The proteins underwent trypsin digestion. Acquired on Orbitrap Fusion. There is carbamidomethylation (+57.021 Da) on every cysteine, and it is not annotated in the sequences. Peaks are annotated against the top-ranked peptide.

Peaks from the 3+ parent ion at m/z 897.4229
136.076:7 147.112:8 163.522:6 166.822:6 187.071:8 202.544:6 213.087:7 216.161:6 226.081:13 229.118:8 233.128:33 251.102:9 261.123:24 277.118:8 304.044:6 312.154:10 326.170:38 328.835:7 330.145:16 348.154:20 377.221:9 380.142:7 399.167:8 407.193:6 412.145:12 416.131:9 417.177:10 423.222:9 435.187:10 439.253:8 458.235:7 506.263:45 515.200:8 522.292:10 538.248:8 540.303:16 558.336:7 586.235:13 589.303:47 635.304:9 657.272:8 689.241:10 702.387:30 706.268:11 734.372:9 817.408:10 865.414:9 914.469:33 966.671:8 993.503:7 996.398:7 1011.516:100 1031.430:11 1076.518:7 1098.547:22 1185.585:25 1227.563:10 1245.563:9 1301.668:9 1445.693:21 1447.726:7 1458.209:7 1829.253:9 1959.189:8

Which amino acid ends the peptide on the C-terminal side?
Residue: lysine (K).

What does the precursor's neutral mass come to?
Result 2689.247 Da; calc: (m/z − 1.00728) × 3.

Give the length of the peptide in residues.
24 amino acid residues.

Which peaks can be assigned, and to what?
m/z 147.112: y1
m/z 377.221: y3
m/z 589.303: y5
m/z 702.387: y6
m/z 817.408: y7
m/z 914.469: y8
m/z 1011.516: y9
m/z 506.263: y9^2+
m/z 1098.547: y10
m/z 1185.585: y11
m/z 1445.693: y13
m/z 706.268: b6
m/z 1031.430: b9
m/z 1245.563: b11
m/z 261.123: y2-NH3
m/z 993.503: y9-H2O
m/z 226.081: b2-H2O
m/z 412.145: b4-H2O
m/z 689.241: b6-NH3
m/z 1227.563: b11-H2O
m/z 187.071: internal GE
m/z 213.087: internal PD
m/z 229.118: internal LD
m/z 251.102: internal YS
m/z 277.118: internal EF
m/z 312.154: internal PDV
m/z 326.170: internal PLD
m/z 330.145: internal PYS-H2O
m/z 348.154: internal PYS
m/z 423.222: internal PPDL
m/z 435.187: internal PYSS
m/z 439.253: internal PLDL
m/z 538.248: internal PDLPD
m/z 540.303: internal PLDLT
m/z 635.304: internal PPDLPD
m/z 136.076: Imm-Y

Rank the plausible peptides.
  ENGEFEPLDLTPYSSPPDLPDVMK: 99%

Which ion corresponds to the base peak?
The ion observed at m/z 1011.516 is y9. It represents the last 9 residues (PPDLPDVMK), charge 1+.

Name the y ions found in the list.
y1, y3, y5, y6, y7, y8, y9, y10, y11 and y13.